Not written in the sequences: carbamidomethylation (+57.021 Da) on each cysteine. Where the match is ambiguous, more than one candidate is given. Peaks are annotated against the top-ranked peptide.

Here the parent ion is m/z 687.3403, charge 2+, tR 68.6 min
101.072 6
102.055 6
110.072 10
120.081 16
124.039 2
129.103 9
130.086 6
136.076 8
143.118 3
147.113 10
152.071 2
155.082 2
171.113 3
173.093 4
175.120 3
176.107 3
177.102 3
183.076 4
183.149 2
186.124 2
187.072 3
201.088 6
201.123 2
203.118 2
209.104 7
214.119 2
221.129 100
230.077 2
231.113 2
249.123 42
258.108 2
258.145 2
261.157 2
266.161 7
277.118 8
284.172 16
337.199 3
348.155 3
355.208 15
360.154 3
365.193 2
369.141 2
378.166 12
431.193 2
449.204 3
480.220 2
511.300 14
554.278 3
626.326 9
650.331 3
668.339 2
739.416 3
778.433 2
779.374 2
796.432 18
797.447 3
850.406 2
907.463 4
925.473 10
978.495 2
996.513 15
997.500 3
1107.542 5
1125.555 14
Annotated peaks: 102.06 [imm E], 110.07 [imm H], 120.08 [imm F], 129.10 [y1-18], 130.09 [y1-17], 143.12 [internal GL-28], 147.11 [y1], 171.11 [internal GL], 173.09 [internal EA-28], 183.08 [internal EA-18], 187.07 [internal EG], 201.09 [internal EA], 209.10 [internal AH], 221.13 [a2], 231.11 [b2-18], 249.12 [b2], 258.11 [internal AEG], 266.16 [y2-18], 277.12 [internal FE], 284.17 [y2], 337.20 [y3-18], 348.16 [internal FEA], 355.21 [y3], 360.15 [b3-18], 365.19 [internal GVAH], 378.17 [b3], 431.19 [b4-18], 449.20 [b4], 511.30 [y5], 554.28 [y11-18(2+)], 626.33 [y6], 739.42 [y7], 796.43 [y8], 907.46 [y9-18], 925.47 [y9], 978.50 [y10-18], 996.51 [y10], 1107.54 [y11-18], 1125.56 [y11]
Candidate sequences:
  TFEAEGLDGVAHK | 99%
Modifications: none
Formula: C60H92N16O21
Error: +2.7 ppm
Explained intensity: 86%
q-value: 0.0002
Protein's organism: Caenorhabditis elegans

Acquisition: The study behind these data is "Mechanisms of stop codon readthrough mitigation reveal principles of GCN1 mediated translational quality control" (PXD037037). Species in the dataset: Caenorhabditis elegans and Homo sapiens. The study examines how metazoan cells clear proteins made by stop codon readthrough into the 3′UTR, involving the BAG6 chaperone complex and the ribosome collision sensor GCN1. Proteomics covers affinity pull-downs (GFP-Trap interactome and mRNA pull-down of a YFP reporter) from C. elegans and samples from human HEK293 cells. Enzyme used for proteolysis: trypsin. Which instrument and fragmentation? Q Exactive HF and HCD.